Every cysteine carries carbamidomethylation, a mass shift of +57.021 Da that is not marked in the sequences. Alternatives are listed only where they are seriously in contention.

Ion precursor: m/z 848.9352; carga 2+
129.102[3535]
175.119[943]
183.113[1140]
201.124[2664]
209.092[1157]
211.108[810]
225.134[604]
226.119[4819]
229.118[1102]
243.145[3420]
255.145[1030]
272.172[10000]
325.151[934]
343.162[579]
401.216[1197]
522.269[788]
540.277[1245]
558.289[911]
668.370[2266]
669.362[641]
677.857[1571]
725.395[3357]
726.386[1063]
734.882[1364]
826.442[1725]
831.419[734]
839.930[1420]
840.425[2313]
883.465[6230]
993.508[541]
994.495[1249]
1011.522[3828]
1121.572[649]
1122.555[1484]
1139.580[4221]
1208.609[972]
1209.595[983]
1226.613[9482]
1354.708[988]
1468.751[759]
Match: EVNKSQQGTGPGLEPR
Estimated probability: 0.99
Formula: C70H117N23O26; Explained intensity: 83%; Measured neutral mass: 1695.856 Da; Residues the ladder does not order: E1-V2, P11-L13
Marked peaks:
129.102[3535] "unknown"
175.119[943] "y(1)"
183.113[1140] "unknown"
201.124[2664] "a(2)"
209.092[1157] "unknown"
211.108[810] "b(2)-H2O"
225.134[604] "unknown"
226.119[4819] "unknown"
229.118[1102] "b(2)"
243.145[3420] "internal NK"
255.145[1030] "y(2)-NH3"
272.172[10000] "y(2)"
325.151[934] "b(3)-H2O"
343.162[579] "b(3)"
401.216[1197] "y(3)"
522.269[788] "unknown"
540.277[1245] "b(5)-H2O"
558.289[911] "b(5)"
668.370[2266] "y(6)"
669.362[641] "unknown"
677.857[1571] "y(13)(2+)"
725.395[3357] "y(7)"
726.386[1063] "unknown"
734.882[1364] "y(14)(2+)"
826.442[1725] "y(8)"
831.419[734] "unknown"
839.930[1420] "parent-H2O(2+)"
840.425[2313] "parent-NH3(2+)"
883.465[6230] "y(9)"
993.508[541] "y(10)-H2O"
994.495[1249] "y(10)-NH3"
1011.522[3828] "y(10)"
1121.572[649] "y(11)-H2O"
1122.555[1484] "y(11)-NH3"
1139.580[4221] "y(11)"
1208.609[972] "y(12)-H2O"
1209.595[983] "y(12)-NH3"
1226.613[9482] "y(12)"
1354.708[988] "y(13)"
1468.751[759] "y(14)"

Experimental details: Sample conditions: run type: standard. These are HCD spectra. No biological sample was used; the peptides were synthesised.